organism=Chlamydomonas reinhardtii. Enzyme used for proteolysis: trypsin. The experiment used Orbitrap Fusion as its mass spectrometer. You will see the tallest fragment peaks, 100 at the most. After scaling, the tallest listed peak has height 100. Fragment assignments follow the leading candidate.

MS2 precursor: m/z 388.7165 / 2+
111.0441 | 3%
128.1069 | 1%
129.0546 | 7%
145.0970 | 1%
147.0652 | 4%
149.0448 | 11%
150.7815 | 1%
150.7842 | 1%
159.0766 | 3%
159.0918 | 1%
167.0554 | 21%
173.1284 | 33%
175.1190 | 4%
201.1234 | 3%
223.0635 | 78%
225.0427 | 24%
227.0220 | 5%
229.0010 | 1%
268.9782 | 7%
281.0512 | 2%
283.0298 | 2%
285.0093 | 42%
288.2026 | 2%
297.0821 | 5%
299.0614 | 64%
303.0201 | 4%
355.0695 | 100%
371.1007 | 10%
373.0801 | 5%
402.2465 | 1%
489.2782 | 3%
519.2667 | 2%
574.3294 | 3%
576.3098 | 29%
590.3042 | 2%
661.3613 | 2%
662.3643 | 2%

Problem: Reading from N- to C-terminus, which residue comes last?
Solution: R = arginine.

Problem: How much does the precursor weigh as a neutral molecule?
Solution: 775.418 Da [(m/z − 1.00728) × 2].

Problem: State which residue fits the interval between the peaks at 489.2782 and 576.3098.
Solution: Here the gap is 87.0316, a match for serine (S) with its residue mass of 87.0320.

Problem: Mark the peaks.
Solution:
- 175.12: y1 +R
- 288.20: y2 +L
- 402.25: y3 +N
- 489.28: y4 +S
- 576.31: y5 +S
- 201.12: b2 +SL
- 173.13: a2

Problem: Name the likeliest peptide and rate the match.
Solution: SLSSNLR, high, 99%

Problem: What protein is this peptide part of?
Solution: Uncharacterized protein (CHLRE_04g213050v5, A0A2K3DTX5), residues 105 to 111.